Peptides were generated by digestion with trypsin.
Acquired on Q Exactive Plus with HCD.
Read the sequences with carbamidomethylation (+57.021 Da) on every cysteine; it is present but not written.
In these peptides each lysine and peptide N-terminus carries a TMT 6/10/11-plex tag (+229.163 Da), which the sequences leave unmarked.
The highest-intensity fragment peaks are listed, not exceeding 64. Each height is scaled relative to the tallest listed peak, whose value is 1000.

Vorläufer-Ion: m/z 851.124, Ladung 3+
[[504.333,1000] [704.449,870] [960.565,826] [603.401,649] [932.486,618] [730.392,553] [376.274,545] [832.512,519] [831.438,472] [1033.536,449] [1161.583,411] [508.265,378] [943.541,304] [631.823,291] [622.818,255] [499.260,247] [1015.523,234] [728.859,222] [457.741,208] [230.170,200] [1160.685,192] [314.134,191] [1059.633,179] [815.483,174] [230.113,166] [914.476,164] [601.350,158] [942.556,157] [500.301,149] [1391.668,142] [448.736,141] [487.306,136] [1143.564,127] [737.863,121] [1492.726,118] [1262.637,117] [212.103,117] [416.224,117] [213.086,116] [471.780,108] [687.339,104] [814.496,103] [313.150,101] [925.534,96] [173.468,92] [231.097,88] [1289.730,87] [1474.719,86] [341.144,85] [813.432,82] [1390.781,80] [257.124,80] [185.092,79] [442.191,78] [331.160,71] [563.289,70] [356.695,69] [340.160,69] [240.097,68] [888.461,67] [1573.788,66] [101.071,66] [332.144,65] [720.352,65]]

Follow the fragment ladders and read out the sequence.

The neutral mass of the precursor (m/z 851.124, 3+) is 2550.350 Da.

Take water plus a proton (19.018) as the start and read the y series from the C-terminus:
y1 376.274: +357.256 = K(+229.16)
y2 504.333: +128.059 = Q
y3 603.401: +99.068 = V
y4 704.449: +101.048 = T
y5 832.512: +128.063 = Q
y6 960.565: +128.053 = Q
y7 1059.633: +99.068 = V
y8 1160.685: +101.052 = T
y9 1289.730: +129.045 = E
y10 1390.781: +101.051 = T
Delta mass, final y ion to intact peptide (MH+): 1160.58 = an unassigned stretch

b series | from N-terminus | start H+ (1.007):
b 500.301: +499.294 = a gap that could be N + R, after taking off the terminal +229.16
b 601.350: +101.049 = T
b 730.392: +129.042 = E
b 831.438: +101.046 = T
b 932.486: +101.048 = T
b 1033.536: +101.050 = T
b 1161.583: +128.047 = Q
b 1262.637: +101.054 = T
b 1391.668: +129.031 = E
b 1492.726: +101.058 = T

The steps fix [gap 499.294]TETTTQTETVQQTVQK, where a mass stands for residues that they leave open.

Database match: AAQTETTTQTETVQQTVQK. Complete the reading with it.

499.294: (+229.16)-AAQ, 499.296 by calculation
The peptide's calculated mass is 2550.354 Da.

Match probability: 0.99
Peak assignments:
504.333: y2
704.449: y4
960.565: y6
603.401: y3
932.486: b7
730.392: b5
376.274: y1
832.512: y5
831.438: b6
1033.536: b8
1161.583: b9
943.541: y6-NH3
1015.523: b8-H2O
230.170: intact tag
1160.685: y8
314.134: int(TET-H2O)
1059.633: y7
815.483: y5-NH3
230.113: int(QT)
914.476: b7-H2O
601.350: b4
942.556: y6-H2O
500.301: b3
1391.668: b11
487.306: y2-NH3
1492.726: b12
1262.637: b10
212.103: int(QT-H2O)
213.086: int(TE-H2O)
471.780: y6-H2O^2
814.496: y5-H2O
313.150: int(TTQ-H2O)
231.097: int(TE)
1289.730: y9
1474.719: b12-H2O
813.432: b6-H2O
1390.781: y10
257.124: int(QQ)
331.160: int(TTQ)
1573.788: b13-H2O
101.071: immonium Q
332.144: int(TET)